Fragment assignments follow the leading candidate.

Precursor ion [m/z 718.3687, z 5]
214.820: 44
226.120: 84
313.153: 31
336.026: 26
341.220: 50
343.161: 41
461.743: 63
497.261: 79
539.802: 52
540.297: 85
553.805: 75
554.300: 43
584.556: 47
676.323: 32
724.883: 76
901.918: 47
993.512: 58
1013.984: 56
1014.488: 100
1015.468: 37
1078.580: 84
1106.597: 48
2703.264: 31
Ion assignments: none made
ID: no reliable match
Measured neutral mass: 3586.807 Da

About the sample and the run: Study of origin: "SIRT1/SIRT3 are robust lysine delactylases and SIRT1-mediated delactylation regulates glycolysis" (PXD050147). Sample organism: Homo sapiens. Conditions of this sample: strain: HepG2; material: cells; health: hepatoblastoma; genotype: wild type; extract: lysine lactylation peptide enrichment (pan anti-Kla). enzyme=trypsin. The mass spectrometer used was Q Exactive HF, with HCD as the fragmentation method.